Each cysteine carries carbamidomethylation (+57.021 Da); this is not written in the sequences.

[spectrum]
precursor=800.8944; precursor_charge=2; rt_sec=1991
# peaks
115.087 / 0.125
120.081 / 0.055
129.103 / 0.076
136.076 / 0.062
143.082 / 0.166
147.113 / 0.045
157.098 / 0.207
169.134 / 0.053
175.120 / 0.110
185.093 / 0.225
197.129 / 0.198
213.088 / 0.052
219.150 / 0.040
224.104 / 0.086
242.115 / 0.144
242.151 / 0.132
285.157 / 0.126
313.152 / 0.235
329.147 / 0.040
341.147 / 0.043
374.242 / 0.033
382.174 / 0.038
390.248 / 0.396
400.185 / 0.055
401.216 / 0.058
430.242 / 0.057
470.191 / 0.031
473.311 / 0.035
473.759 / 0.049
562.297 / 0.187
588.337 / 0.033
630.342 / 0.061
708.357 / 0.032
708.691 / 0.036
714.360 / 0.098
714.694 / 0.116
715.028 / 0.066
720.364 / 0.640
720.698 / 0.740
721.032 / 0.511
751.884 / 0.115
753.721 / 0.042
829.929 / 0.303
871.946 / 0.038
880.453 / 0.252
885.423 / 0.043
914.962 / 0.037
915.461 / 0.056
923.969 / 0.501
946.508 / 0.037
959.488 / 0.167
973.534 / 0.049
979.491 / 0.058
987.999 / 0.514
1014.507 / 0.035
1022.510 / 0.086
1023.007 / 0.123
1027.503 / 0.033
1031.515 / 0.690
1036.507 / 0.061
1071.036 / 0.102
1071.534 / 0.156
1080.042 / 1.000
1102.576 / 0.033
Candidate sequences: {"ASPDQESNALDVNLK": 0.90}
Calculated monoisotopic mass: 1599.7740 Da; Error: +0.1 ppm; Explained intensity: 3%; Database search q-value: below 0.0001; Measured neutral mass: 1599.774 Da; Stretches of unproven order: A1-Q5, S7-L10, N13-L14
Fragment matches:
129.103 → y1-H2O
973.534 → y9
147.113 → y1
473.311 → y4
588.337 → y5
1102.576 → y10
374.242 → y3
Another precursor seems to contribute: AAVPSGASTGVNEALELRDGDKSR, 3+, precursor 800.74. Ions: b2 143.082, y1 175.120, b3 242.151, y3 390.248, y5 562.297, y8 946.508

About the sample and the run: Conditions of this sample: organism: mouse cecal microbiota; treatment: 100% U-13C glucose labelling; medium: deoxygenated M9 medium with 0.3 g/L sodium thioglycolate; setting: anaerobic incubation. The protein sample was treated with trypsin for digestion. Spectra from Orbitrap Fusion Lumos, fragmentation method HCD.